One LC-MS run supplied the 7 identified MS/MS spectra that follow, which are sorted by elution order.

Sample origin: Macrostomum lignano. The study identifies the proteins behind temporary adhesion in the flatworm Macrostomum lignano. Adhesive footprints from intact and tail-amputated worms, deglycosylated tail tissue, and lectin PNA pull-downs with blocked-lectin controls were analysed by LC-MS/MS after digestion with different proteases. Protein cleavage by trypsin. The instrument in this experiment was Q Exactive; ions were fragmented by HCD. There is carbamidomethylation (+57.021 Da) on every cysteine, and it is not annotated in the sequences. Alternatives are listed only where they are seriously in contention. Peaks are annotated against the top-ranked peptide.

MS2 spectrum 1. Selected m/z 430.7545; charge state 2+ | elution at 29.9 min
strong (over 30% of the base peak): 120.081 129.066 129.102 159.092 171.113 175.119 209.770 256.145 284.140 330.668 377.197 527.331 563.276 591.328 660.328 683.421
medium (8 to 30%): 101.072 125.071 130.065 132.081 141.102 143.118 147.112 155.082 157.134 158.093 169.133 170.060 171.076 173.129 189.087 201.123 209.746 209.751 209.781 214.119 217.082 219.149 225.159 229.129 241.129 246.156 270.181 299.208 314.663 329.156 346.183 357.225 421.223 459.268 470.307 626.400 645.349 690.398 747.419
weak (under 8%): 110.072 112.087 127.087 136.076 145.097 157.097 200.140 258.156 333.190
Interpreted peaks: 175.12 = y1 +R, 421.22 = y3 +VM[Oxidation], 591.33 = y5 +GL, 690.40 = y6 +V, 747.42 = y7 +G, 171.11 = b2 +LG, 270.18 = b3 +V, 158.09 = y1-NH3, 258.16 = y2-CH4SO, 357.23 = y3-CH4SO, 470.31 = y4-CH4SO, 527.33 = y5-CH4SO, 626.40 = y6-CH4SO, 683.42 = y7-CH4SO, 143.12 = a2, 112.09 = R-NH3 immonium
Assignment: LGVGLVM[Oxidation]R (confidence 0.99)
Mass error: -0.6 ppm

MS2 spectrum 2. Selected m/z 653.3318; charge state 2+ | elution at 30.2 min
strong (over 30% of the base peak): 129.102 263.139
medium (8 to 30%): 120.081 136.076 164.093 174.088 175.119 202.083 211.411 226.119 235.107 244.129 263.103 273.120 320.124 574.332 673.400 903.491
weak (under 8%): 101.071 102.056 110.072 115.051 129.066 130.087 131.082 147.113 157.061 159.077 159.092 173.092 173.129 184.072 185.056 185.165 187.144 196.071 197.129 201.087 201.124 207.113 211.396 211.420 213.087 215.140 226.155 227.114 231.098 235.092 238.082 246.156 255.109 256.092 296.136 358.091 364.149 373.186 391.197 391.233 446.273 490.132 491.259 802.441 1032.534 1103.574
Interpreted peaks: 175.12 = y1 +R, 246.16 = y2 +A, 446.27 = y4 +SL, 574.33 = y5 +Q, 673.40 = y6 +V, 802.44 = y7 +E, 903.49 = y8 +T, 1032.53 = y9 +E, 1103.57 = y10 +A, 202.08 = b2 +NS, 273.12 = b3 +A, 184.07 = b2-H2O, 185.06 = b2-NH3, 255.11 = b3-H2O, 256.09 = b3-NH3, 174.09 = a2, 101.07 = Q immonium, 102.06 = E immonium
Assignment: NSAETEVQSLAR picked at isotope +1 (confidence 0.90)
From protein: Uncharacterized protein (BOX15_Mlig008301g1, A0A267G2N0)

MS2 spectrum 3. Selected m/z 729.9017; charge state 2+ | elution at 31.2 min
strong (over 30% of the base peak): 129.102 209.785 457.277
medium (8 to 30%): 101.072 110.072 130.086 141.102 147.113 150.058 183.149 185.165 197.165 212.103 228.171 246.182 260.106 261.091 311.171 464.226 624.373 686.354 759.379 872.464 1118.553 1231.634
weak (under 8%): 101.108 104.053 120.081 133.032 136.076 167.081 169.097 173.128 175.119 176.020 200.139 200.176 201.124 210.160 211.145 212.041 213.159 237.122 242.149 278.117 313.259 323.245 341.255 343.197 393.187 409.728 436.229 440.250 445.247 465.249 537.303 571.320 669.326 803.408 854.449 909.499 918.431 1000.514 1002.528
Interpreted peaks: 147.11 = y1 +K, 246.18 = y2 +V, 457.28 = y4 +PN, 571.32 = y5 +N, 803.41 = y7 +TM, 918.43 = y8 +D, 1118.55 = y10 +SL, 1231.63 = y11 +L, 228.17 = b2 +KV, 341.26 = b3 +L, 1002.53 = b9, 129.10 = y1-H2O, 130.09 = y1-NH3, 343.20 = y3-NH3, 440.25 = y4-NH3, 210.16 = b2-H2O, 211.15 = b2-NH3, 323.25 = b3-H2O, 436.23 = b8-NH3++, 101.11 = a1, 200.18 = a2, 313.26 = a3, 311.17 = internal-PNV, 104.05 = M immonium
Assignment: KVLSLDTMNPNVK (confidence 0.99)
Mass error: -1.6 ppm

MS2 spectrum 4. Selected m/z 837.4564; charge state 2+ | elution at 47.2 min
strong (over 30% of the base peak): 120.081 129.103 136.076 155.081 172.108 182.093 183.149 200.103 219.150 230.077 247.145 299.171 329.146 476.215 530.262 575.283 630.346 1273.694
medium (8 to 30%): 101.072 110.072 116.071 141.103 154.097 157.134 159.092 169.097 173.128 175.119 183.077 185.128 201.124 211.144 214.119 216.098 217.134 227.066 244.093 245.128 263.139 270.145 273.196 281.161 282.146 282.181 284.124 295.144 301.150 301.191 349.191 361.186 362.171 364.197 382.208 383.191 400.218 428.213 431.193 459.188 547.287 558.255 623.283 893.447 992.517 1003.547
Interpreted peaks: 175.12 = y1 +R, 893.45 = y8, 992.52 = y9 +V, 1273.69 = y12 +PAL, 200.10 = b2 +QA, 299.17 = b3 +V, 400.22 = b4 +T, 245.13 = y2-NH3, 182.09 = b2-H2O, 183.08 = b2-NH3, 281.16 = b3-H2O, 282.15 = b3-NH3, 382.21 = b4-H2O, 383.19 = b4-NH3, 101.07 = a1, 172.11 = a2, 270.15 = internal-TPA, 282.18 = internal-PAL, 159.09 = W immonium
Assignment: QAVTPALVSSSWLASR picked at isotope +1 (confidence 0.90)
From protein: Sulfurtransferase (A0A1I8GYW8)

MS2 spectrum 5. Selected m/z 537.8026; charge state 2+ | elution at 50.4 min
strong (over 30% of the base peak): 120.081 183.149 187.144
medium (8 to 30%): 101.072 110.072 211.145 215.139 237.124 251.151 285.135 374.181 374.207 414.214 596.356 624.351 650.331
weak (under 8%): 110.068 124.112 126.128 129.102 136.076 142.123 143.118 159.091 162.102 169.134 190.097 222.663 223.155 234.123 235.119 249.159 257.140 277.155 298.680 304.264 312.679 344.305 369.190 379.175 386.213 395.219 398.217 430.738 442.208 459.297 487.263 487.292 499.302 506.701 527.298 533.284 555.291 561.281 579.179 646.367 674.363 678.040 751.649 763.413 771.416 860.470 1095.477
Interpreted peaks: 237.12 = y2 +FA, 374.18 = y3 +H, 487.26 = y4 +L, 650.33 = y5 +Y, 763.41 = y6 +L, 860.47 = y7 +P, 430.74 = y7++, 215.14 = b2 +TI, 187.14 = a2, 183.15 = internal-IP-CO, 211.15 = internal-IP, 223.16 = internal-LH-CO, 249.16 = internal-LY-CO, 251.15 = internal-LH, 257.14 = internal-HF-CO, 277.16 = internal-LY, 285.14 = internal-HF, 374.21 = internal-PLY, 398.22 = internal-LHF, 414.21 = internal-YLH, 487.29 = internal-IPLY, 527.30 = internal-LYLH, 561.28 = internal-YLHF, 624.35 = internal-PLYLH, 771.42 = internal-PLYLHF, 110.07 = H immonium, 120.08 = F immonium, 136.08 = Y immonium
Assignment: TIPLYLHFA (confidence 0.99)
Mass error: -0.3 ppm

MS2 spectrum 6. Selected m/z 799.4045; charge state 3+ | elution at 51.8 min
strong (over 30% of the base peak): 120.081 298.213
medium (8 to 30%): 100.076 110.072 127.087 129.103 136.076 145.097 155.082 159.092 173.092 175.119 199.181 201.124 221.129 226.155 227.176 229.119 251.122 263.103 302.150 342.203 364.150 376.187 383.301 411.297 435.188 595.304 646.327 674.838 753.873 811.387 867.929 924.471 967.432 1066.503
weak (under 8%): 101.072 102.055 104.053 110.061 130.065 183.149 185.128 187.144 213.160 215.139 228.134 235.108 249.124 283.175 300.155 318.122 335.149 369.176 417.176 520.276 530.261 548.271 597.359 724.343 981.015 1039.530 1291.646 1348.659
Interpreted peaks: 175.12 = y1 +R, 335.15 = y2 +C, 595.30 = y4 +FL, 724.34 = y5 +E, 967.43 = y7 +NE, 1066.50 = y8 +V, 1291.65 = y10 +PK, 646.33 = y10++, 1348.66 = y11 +G, 674.84 = y11++, 753.87 = y13++ +SA, 811.39 = y14++ +D, 867.93 = y15++ +I, 924.47 = y16++ +I, 981.02 = y17++ +L, 173.09 = b2 +AT, 435.19 = b4 +FD, 548.27 = b5 +L, 318.12 = y2-NH3, 155.08 = b2-H2O, 302.15 = b3-H2O, 417.18 = b4-H2O, 530.26 = b5-H2O, 145.10 = a2, 520.28 = a5, 199.18 = internal-LI-CO, 201.12 = internal-DL-CO, 221.13 = internal-TF-CO, 226.16 = internal-PK, 227.18 = internal-LI, 229.12 = internal-DL, 235.11 = internal-FD-CO, 249.12 = internal-TF, 263.10 = internal-FD, 283.18 = internal-GPK, 342.20 = internal-DLI, 364.15 = internal-TFD, 376.19 = internal-FDL, 102.06 = E immonium, 120.08 = F immonium
Assignment: ATFDLIIDSAGPKVNEEFLCR picked at isotope +1 (confidence 0.99)

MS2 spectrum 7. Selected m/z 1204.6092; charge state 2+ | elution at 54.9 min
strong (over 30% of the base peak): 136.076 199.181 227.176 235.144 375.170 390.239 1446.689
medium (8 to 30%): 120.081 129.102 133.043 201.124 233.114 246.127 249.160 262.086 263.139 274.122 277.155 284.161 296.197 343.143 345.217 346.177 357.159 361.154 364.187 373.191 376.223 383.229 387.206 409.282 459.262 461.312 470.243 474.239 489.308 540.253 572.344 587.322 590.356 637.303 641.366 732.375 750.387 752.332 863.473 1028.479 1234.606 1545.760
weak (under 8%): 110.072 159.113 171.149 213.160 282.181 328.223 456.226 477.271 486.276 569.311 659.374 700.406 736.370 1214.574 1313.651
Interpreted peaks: 233.11 = y2 +VD, 1234.61 = y11, 1446.69 = y13 +PD, 1545.76 = y14 +V, 227.18 = b2 +LL, 390.24 = b3 +Y, 489.31 = b4 +V, 590.36 = b5 +T, 750.39 = b6 +C, 863.47 = b7 +I, 572.34 = b5-H2O, 732.38 = b6-H2O, 199.18 = a2, 461.31 = a4, 201.12 = internal-VT, 213.16 = internal-IV, 235.14 = internal-YV-CO, 246.13 = internal-CI-CO, 249.16 = internal-LY-CO, 262.09 = internal-TC, 263.14 = internal-YV, 274.12 = internal-CI, 277.16 = internal-LY, 343.14 = internal-VTC-H2O, 346.18 = internal-YVT-H2O, 357.16 = internal-TCI-H2O, 361.15 = internal-VTC, 364.19 = internal-YVT, 373.19 = internal-CIV, 375.17 = internal-TCI, 376.22 = internal-LYV, 470.24 = internal-CIVP, 474.24 = internal-VTCI, 477.27 = internal-LYVT, 540.25 = internal-PDGNR, 637.30 = internal-PDGNRP, 133.04 = C(cam) immonium, 136.08 = Y immonium
Assignment: LLYVTCIVPDGNRPDYLSVVD (confidence 0.90)
Mass error: -2.3 ppm